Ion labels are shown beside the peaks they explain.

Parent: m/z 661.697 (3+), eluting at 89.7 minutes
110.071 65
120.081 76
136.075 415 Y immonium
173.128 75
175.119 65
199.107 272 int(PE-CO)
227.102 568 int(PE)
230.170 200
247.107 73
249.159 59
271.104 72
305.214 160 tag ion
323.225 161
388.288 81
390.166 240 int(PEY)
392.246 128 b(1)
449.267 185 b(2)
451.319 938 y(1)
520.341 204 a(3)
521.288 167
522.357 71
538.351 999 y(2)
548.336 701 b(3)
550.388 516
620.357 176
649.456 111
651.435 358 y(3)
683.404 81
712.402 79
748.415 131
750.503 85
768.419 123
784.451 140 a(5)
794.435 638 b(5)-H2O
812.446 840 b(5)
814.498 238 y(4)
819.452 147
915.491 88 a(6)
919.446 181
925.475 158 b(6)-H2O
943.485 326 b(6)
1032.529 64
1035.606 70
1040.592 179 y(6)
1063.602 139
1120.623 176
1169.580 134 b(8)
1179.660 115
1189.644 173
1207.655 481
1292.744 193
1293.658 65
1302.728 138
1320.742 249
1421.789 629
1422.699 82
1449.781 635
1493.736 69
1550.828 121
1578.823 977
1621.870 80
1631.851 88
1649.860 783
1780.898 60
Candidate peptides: {"[+304.2071]-SGVYTMPEYLSK[+304.2071]": "99%"}
Elemental formula: C78[13C]14H145N15[15N]4O26S; Calculated mass: 1982.0680 Da; Backbone bonds with an ion: 9 of 11; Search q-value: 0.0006; Protein: Sodium/myo-inositol cotransporter (Slc5a3, Q9JKZ2); Precursor neutral mass: 1982.069 Da

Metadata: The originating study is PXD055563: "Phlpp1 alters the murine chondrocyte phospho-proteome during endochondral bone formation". Organism(s): Mus musculus. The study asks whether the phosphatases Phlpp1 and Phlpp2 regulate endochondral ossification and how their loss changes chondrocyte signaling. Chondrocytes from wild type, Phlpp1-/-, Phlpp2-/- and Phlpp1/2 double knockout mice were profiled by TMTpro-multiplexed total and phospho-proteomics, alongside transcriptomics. Sample conditions: material: chondrocytes; extract: total protein (unenriched); fraction: 10. Digestion of the proteins employed trypsin. Instrument of acquisition: Orbitrap Fusion Lumos.